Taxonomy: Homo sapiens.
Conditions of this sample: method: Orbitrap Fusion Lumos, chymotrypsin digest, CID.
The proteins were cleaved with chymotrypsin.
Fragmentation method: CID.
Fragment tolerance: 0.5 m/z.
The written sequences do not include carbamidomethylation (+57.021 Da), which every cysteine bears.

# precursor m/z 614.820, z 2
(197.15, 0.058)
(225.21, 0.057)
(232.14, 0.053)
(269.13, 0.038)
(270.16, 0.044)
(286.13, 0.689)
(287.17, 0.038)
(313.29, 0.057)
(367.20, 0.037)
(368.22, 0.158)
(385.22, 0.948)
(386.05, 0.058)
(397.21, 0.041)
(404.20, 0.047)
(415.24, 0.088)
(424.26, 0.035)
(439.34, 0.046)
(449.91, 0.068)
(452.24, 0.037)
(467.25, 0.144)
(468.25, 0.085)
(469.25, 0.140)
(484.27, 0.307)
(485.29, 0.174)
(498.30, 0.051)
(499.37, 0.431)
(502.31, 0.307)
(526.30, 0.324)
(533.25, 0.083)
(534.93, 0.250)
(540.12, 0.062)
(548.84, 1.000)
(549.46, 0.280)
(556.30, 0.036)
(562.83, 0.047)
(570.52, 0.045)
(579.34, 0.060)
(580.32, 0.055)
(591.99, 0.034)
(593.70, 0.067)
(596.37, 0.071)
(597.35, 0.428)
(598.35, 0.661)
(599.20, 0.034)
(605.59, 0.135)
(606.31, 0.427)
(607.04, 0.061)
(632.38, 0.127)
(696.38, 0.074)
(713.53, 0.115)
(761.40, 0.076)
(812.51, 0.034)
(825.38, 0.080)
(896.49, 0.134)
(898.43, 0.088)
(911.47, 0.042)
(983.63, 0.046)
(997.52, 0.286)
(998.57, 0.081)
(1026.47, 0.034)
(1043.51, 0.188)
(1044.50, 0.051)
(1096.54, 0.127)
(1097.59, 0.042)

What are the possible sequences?
GKFAEVEHVVN - 99%

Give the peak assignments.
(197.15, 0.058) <unassigned>
(225.21, 0.057) <unassigned>
(232.14, 0.053) <y2>
(269.13, 0.038) <unassigned>
(270.16, 0.044) <unassigned>
(286.13, 0.689) <unassigned>
(287.17, 0.038) <unassigned>
(313.29, 0.057) <y3-H2O>
(367.20, 0.037) <unassigned>
(368.22, 0.158) <unassigned>
(385.22, 0.948) <unassigned>
(386.05, 0.058) <unassigned>
(397.21, 0.041) <unassigned>
(404.20, 0.047) <b4>
(415.24, 0.088) <unassigned>
(424.26, 0.035) <unassigned>
(439.34, 0.046) <unassigned>
(449.91, 0.068) <unassigned>
(452.24, 0.037) <unassigned>
(467.25, 0.144) <unassigned>
(468.25, 0.085) <y4>
(469.25, 0.140) <unassigned>
(484.27, 0.307) <unassigned>
(485.29, 0.174) <unassigned>
(498.30, 0.051) <unassigned>
(499.37, 0.431) <b9++>
(502.31, 0.307) <unassigned>
(526.30, 0.324) <unassigned>
(533.25, 0.083) <b5>
(534.93, 0.250) <unassigned>
(540.12, 0.062) <unassigned>
(548.84, 1.000) <b10++>
(549.46, 0.280) <unassigned>
(556.30, 0.036) <unassigned>
(562.83, 0.047) <unassigned>
(570.52, 0.045) <unassigned>
(579.34, 0.060) <y5-H2O>
(580.32, 0.055) <unassigned>
(591.99, 0.034) <unassigned>
(593.70, 0.067) <unassigned>
(596.37, 0.071) <unassigned>
(597.35, 0.428) <y5>
(598.35, 0.661) <unassigned>
(599.20, 0.034) <unassigned>
(605.59, 0.135) <unassigned>
(606.31, 0.427) <prec-H2O++>
(607.04, 0.061) <unassigned>
(632.38, 0.127) <b6>
(696.38, 0.074) <y6>
(713.53, 0.115) <unassigned>
(761.40, 0.076) <b7>
(812.51, 0.034) <unassigned>
(825.38, 0.080) <y7>
(896.49, 0.134) <y8>
(898.43, 0.088) <b8>
(911.47, 0.042) <unassigned>
(983.63, 0.046) <unassigned>
(997.52, 0.286) <b9>
(998.57, 0.081) <b9 isotope>
(1026.47, 0.034) <y9-NH3>
(1043.51, 0.188) <y9>
(1044.50, 0.051) <y9 isotope>
(1096.54, 0.127) <b10>
(1097.59, 0.042) <b10 isotope>